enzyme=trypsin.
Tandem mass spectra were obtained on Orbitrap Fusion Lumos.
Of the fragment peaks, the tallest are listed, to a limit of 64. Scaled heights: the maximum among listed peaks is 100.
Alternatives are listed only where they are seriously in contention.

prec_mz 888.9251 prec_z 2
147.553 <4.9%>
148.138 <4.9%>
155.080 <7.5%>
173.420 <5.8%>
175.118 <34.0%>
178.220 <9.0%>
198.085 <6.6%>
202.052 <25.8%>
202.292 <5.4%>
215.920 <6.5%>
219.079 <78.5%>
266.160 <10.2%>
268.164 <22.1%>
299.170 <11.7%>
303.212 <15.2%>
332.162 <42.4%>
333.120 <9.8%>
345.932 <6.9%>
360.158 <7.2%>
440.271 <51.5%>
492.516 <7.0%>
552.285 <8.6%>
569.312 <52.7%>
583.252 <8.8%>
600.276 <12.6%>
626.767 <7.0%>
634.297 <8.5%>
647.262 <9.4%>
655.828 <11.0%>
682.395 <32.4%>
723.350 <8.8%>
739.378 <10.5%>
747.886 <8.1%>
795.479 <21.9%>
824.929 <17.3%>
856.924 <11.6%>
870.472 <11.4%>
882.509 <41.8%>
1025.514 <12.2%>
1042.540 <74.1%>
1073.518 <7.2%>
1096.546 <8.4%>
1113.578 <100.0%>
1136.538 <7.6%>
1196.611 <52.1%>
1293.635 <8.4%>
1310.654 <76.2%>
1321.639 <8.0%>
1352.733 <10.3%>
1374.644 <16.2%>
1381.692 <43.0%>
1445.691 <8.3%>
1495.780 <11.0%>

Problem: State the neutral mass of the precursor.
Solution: By the relation M = (m/z − 1.00728) × 2, M is 1775.836 Da.

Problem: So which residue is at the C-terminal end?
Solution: That is arginine (R).

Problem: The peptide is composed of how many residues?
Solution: Length: 15 residues.

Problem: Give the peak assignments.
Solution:
m/z 175.118: y1
m/z 303.212: y2
m/z 440.271: y3
m/z 569.312: y4
m/z 682.395: y5
m/z 795.479: y6
m/z 882.509: y7
m/z 1042.540: y8
m/z 1113.578: y9
m/z 1374.644: y11
m/z 1445.691: y12
m/z 723.350: y12(2+)
m/z 219.079: b2
m/z 332.162: b3
m/z 552.285: y4-NH3
m/z 1025.514: y8-NH3
m/z 1096.546: y9-NH3
m/z 1196.611: y10-CH4SO
m/z 1310.654: y11-CH4SO
m/z 1381.692: y12-CH4SO
m/z 155.080: b2-CH4SO
m/z 268.164: b3-CH4SO
m/z 600.276: b6-CH4SO
m/z 856.924: precursor-CH4SO(2+)
m/z 266.160: internal-HK
m/z 299.170: internal-LAN
m/z 333.120: internal-ANM[Oxidation]

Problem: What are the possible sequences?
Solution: AM[Oxidation]LANM[Oxidation]AC[Carbamidomethyl]SLIEHKR
Conf.: 0.99
Close rivals: none close

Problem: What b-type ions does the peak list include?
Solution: b2 and b3.